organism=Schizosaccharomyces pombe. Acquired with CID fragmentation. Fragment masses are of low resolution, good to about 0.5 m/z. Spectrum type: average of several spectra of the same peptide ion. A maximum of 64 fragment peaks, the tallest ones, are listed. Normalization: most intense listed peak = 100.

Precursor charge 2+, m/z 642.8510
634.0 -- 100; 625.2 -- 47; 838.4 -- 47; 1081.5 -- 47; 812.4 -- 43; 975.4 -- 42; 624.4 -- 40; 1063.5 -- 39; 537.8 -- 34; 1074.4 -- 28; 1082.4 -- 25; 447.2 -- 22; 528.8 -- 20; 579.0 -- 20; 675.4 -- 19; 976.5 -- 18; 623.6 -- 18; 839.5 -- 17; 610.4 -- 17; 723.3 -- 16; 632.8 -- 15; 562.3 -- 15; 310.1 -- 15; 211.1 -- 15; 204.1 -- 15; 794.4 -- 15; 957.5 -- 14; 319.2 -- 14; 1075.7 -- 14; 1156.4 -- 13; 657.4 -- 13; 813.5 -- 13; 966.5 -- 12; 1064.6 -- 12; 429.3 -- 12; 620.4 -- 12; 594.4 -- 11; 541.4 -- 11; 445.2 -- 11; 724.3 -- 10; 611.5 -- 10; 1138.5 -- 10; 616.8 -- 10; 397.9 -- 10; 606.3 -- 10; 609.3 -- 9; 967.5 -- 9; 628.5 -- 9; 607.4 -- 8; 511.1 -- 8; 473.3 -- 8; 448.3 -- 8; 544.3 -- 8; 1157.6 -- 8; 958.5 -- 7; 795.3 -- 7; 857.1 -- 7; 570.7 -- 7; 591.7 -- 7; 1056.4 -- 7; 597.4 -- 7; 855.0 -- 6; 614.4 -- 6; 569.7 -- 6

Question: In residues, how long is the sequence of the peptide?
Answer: The peptide is 11 residues long.

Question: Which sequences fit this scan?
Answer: PIVYHLDKDGK - 99%

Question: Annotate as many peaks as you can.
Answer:
ion	m/z
precursor-H2O²⁺	634.0
b7	838.4
b9	1081.5
y7	812.4
y8	975.4
b9-H2O	1063.5
y9²⁺	537.8
y9	1074.4
b9 13C	1082.4
y4	447.2
y6	675.4
y8 13C	976.5
b7 13C	839.5
b5	610.4
b6	723.3
y5	562.3
b3	310.1
b2	211.1
y2	204.1
y7-H2O	794.4
y3	319.2
y7 13C	813.5
b8	966.5
b9-H2O 13C	1064.6
y10²⁺	594.4
b9²⁺	541.4
a4	445.2
b10	1138.5
b8 13C	967.5
b4	473.3
y4 13C	448.3
y5-H2O	544.3
y9-H2O	1056.4
b10²⁺	569.7